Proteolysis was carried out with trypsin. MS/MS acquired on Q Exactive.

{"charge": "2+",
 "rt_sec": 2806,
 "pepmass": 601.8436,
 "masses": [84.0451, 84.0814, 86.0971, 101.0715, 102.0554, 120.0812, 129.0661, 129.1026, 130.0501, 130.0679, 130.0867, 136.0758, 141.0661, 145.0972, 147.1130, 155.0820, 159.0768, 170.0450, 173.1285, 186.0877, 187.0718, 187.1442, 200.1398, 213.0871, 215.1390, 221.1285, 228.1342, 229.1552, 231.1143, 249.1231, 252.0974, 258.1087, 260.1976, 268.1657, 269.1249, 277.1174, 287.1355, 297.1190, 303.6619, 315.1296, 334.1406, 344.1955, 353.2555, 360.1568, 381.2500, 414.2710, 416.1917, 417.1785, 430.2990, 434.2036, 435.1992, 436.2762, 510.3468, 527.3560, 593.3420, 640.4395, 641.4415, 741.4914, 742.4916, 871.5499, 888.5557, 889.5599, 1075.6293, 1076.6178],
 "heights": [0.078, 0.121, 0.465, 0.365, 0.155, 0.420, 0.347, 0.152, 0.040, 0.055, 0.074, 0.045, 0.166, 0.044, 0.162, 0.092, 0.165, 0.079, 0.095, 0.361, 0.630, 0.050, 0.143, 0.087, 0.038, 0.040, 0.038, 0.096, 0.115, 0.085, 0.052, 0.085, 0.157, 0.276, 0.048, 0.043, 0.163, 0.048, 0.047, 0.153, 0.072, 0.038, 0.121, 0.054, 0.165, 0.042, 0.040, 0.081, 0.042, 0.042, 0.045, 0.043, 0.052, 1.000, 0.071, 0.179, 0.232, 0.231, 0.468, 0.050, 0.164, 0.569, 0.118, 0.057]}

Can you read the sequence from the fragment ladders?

The precursor ion at m/z 601.8436 carries charge 2+, so its neutral mass is 1201.673 Da.

y-ion ladder, read starting at the C-terminus, from H2O plus a proton (19.018):
y1 147.1130: +128.0952 = K
y2 260.1976: +113.0846 = L/I
y4 430.2990: +170.1014 = maybe A + V, or G + L/I; order not shown
y5 527.3560: +97.0570 = P
y6 640.4395: +113.0835 = L/I
y7 741.4914: +101.0519 = T
y8 888.5557: +147.0643 = F
What remains between the final y ion and the whole peptide (MH+)? 314.12 = maybe Q + W; order not shown

b series, read from the N-terminus, starting from a proton (1.007):
b ion 129.0661: +128.0588 = maybe Q, or A + G; order not shown
b ion 186.0877: +57.0216 = G
b ion 315.1296: +129.0419 = E

Sequence with mass gaps: [gap 128.0588]GEFTLP[gap 170.1014]LK. L = Leu or Ile.

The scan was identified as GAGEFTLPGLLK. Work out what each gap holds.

- GA: calculated 128.059, observed 128.0588
- GL: calculated 170.106, observed 170.1014
Peptide mass: 1201.671 Da (calculated).

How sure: 99%
Matched peaks:
84.0451 → imm E-H2O
84.0814 → imm K-NH3
86.0971 → imm L/I
101.0715 → a2
102.0554 → imm E
120.0812 → imm F
129.0661 → b2
129.1026 → y1-H2O
130.0679 → b2 isotope
130.0867 → y1-NH3
147.1130 → y1
155.0820 → int(PG)
159.0768 → int(GE-CO)
186.0877 → b3
187.0718 → int(GE)
187.1442 → int(TL-CO)
215.1390 → int(TL)
221.1285 → int(FT-CO)
231.1143 → int(FT-H2O)
249.1231 → int(FT)
258.1087 → int(AGE)
260.1976 → y2
268.1657 → int(LPG)
277.1174 → int(EF)
287.1355 → a4
297.1190 → b4-H2O
315.1296 → b4
334.1406 → int(GEF)
381.2500 → int(LPGL)
430.2990 → y4
527.3560 → y5
640.4395 → y6
741.4914 → y7
888.5557 → y8